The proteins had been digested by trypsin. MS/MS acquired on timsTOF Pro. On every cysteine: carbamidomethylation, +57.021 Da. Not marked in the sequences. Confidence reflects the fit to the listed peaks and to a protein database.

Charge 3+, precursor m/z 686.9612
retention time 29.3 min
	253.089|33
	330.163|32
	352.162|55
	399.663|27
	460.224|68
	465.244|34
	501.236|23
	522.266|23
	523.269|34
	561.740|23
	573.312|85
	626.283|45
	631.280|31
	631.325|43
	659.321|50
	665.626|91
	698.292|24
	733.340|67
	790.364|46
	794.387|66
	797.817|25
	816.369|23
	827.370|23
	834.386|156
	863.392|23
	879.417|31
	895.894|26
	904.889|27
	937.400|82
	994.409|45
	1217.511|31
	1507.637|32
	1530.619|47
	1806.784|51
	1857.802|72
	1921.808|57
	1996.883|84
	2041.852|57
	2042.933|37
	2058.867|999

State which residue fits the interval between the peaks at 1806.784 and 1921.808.
The distance between the peaks is 115.024, which fits the residue mass of aspartate (D), 115.027.

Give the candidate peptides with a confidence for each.
HDVLGHMM[+15.9949]QCTCLGNNR
Reliability: probable, 95%

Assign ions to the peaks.
253.089 b2, 330.163 b6^2, 352.162 b3, 460.224 y4, 465.244 b4, 522.266 b5, 561.740 y9^2, 573.312 y5, 631.325 a6, 659.321 b6, 665.626 precursor-CH4SO^3, 733.340 y6, 790.364 b7, 797.817 y13^2, 816.369 y7-H2O, 834.386 y7, 937.400 b8, 994.409 y8, 1806.784 y15, 1857.802 y16-CH4SO, 1921.808 y16, 2058.867 precursor

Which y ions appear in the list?
y4, y5, y6, y7, y8, y9, y13, y15 and y16.

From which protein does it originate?
Fibronectin (LOC110528732, A0A8K9XWQ9, Oncorhynchus mykiss), residues 497 to 513 (other genes whose proteins hold it: 3).

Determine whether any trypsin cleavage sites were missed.
Missed sites: 0.